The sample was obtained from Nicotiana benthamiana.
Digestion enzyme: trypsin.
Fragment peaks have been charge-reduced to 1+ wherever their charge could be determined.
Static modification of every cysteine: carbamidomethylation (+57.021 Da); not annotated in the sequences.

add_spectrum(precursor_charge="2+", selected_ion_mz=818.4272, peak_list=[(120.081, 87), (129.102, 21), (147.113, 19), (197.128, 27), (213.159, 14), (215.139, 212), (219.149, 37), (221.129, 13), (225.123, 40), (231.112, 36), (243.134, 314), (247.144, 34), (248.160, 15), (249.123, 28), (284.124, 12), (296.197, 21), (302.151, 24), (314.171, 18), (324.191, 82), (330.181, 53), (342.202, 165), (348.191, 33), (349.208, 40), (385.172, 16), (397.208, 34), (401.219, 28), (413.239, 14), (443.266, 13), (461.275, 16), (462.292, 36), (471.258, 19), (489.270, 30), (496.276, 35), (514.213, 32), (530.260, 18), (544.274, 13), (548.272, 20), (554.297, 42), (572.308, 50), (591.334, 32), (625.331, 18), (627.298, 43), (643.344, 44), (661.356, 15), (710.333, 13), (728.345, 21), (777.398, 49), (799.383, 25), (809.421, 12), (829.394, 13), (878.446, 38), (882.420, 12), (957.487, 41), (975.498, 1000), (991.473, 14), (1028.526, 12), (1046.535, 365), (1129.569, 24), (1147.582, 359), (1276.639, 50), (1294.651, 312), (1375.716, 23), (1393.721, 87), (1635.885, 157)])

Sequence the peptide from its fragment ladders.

With m/z 818.4272 and charge 2+, the precursor has a neutral mass of 1634.840 Da.

Take water plus a proton (19.018) as the start and read the y series from the C-terminus:
y1 147.113: +128.095 = K
y2 248.160: +101.047 = T
y3 349.208: +101.048 = T
y4 462.292: +113.084 = L/I
y5 591.334: +129.042 = E
y? 777.398: +186.064 = possibly W, or A + D, or E + G
y? 878.446: +101.048 = T
y? 975.498: +97.052 = P
y? 1046.535: +71.037 = A
y? 1147.582: +101.047 = T
y? 1294.651: +147.069 = F
y? 1393.721: +99.070 = V
End of the y ladder to MH+: 242.13 = possibly E + L/I, or K + N

b series | from N-terminus | start H+ (1.007):
b2 243.134: +242.127 = possibly E + L/I, or K + N
b3 342.202: +99.068 = V
b4 489.270: +147.068 = F
b6 661.356: +172.086 = possibly A + T

Partial sequence: [242.127]VFTAPT[186.064]ELTTK. L is written for L/I.

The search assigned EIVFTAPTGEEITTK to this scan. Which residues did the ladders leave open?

242.127 Da is EI, whose residues add up to 242.127.
186.064 Da is GE, whose residues add up to 186.064.
Whole peptide: calculated 1634.840 Da, measured 1634.840.

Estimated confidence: firm
Annotation: 120.08: Imm-F, 129.10: y1-H2O, 147.11: y1, 213.16: IV internal, 215.14: a2, 219.15: VF-CO internal, 221.13: FT-CO internal, 225.12: b2-H2O, 231.11: FT-H2O internal, 243.13: b2, 247.14: VF internal, 248.16: y2, 249.12: FT internal, 324.19: b3-H2O, 330.18: VFT-H2O internal, 342.20: b3, 348.19: VFT internal, 349.21: y3, 385.17: PTGE internal, 461.28: a4, 462.29: y4, 471.26: b4-H2O, 489.27: b4, 514.21: PTGEE internal, 572.31: b5-H2O, 591.33: y5, 627.30: PTGEEI internal, 643.34: b6-H2O, 661.36: b6, 777.40: y7, 809.42: parent-H2O++, 878.45: y8, 957.49: y9-H2O, 975.50: y9, 1028.53: y10-H2O, 1046.54: y10, 1129.57: y11-H2O, 1147.58: y11, 1276.64: y12-H2O, 1294.65: y12, 1375.72: y13-H2O, 1393.72: y13